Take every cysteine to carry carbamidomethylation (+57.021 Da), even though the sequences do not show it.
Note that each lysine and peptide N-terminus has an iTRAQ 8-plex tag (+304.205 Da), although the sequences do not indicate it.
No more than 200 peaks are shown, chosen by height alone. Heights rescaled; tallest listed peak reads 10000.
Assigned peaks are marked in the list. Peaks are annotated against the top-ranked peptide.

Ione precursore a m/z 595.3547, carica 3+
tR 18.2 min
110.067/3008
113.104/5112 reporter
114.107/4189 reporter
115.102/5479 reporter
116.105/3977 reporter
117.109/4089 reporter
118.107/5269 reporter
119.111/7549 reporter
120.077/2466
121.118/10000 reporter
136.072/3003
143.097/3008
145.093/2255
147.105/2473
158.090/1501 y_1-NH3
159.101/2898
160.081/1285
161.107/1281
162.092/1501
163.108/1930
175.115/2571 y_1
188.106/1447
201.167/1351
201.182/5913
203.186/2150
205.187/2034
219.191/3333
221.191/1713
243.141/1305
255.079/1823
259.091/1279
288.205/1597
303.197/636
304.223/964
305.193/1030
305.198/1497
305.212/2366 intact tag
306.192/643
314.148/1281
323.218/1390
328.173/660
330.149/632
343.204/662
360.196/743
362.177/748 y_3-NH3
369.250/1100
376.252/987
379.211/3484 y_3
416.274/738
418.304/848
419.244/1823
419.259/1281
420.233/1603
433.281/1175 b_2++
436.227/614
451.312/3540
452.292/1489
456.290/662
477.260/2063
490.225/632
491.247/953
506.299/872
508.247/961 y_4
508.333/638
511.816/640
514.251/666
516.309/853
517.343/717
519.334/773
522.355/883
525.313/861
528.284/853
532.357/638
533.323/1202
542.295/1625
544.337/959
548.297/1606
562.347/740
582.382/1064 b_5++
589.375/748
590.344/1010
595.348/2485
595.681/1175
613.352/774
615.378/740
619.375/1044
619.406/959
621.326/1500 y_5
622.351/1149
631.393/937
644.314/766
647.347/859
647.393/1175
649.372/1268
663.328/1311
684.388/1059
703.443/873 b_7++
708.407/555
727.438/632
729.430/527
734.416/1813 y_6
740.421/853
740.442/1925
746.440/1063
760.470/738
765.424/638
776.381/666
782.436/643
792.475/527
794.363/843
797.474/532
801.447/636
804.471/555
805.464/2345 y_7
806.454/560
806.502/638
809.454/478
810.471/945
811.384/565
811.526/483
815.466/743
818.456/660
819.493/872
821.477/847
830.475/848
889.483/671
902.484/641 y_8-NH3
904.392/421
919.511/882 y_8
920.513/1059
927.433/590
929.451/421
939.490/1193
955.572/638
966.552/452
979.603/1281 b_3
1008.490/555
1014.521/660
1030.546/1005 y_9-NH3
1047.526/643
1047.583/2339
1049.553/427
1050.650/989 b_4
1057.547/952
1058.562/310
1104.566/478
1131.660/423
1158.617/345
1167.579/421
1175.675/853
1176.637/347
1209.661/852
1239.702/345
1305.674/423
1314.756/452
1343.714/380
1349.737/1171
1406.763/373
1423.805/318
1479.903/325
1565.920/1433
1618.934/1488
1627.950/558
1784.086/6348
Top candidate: KQNALLEFGR
Assignment confidence: 99%
Formula: C66[13C]14H134N22[15N]2O21
Error: -8.0 ppm
Share of listed intensity explained: 31%
Bond coverage: 7 of 9

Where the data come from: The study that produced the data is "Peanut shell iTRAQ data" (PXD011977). Material from Arachis hypogaea was analysed. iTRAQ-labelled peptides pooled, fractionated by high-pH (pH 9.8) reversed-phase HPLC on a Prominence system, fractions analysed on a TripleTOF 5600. The sample: run type: fraction series; material: shell; extract: high-pH reversed-phase peptide fraction; itraq channels: mixed treatment conditions. The digestion used trypsin. Mass spectrometer: TripleTOF 5600.